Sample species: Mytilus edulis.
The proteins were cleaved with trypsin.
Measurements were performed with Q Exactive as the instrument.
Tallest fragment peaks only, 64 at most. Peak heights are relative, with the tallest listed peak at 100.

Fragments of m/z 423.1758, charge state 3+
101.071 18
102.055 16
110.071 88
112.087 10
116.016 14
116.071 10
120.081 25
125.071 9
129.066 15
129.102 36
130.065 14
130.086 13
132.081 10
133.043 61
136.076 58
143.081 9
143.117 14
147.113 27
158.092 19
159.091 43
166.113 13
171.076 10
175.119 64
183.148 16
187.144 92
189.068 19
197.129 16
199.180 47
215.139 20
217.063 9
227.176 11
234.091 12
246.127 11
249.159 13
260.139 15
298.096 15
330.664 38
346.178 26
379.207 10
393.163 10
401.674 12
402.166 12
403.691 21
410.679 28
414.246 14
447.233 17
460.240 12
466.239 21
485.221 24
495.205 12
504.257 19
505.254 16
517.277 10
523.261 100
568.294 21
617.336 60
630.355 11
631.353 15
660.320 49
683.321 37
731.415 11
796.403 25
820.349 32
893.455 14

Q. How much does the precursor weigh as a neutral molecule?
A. From (m/z − 1.00728) × 3 we get 1266.506 Da.

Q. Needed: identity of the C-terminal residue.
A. Arginine, R.

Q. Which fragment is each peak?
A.
  175.12 y1+ +R
  379.21 y3+ +GF
  466.24 y4+ +S
  523.26 y5+ +G
  660.32 y6+ +H
  330.66 y6++
  820.35 y7+ +C[Carbamidomethyl]
  410.68 y7++
  158.09 y1-NH3+
  505.25 y5-H2O+
  401.67 y7-H2O++
  402.17 y7-NH3++
  495.21 y8-NH3++
  133.04 a1+
  234.09 a2+
  298.10 C[Carbamidomethyl]H internal
  110.07 H immonium
  112.09 R-NH3 immonium
  120.08 F immonium
  159.09 W immonium

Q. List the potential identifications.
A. C[Carbamidomethyl]TWC[Carbamidomethyl]HGSGFR
Reliability: 99%
Competing matches: none

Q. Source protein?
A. Protein SSUH2 homolog (MEDL_4094, A0A8S3Q1J0), residues 378 to 387 (shared; other genes: 1).

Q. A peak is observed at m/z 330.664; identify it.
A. The ion y6++ gives the peak at m/z 330.664; it corresponds to the last 6 residues (HGSGFR), charge 2+.

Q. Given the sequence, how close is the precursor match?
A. That is an error of +2.6 ppm, since the calculated m/z is 423.1747.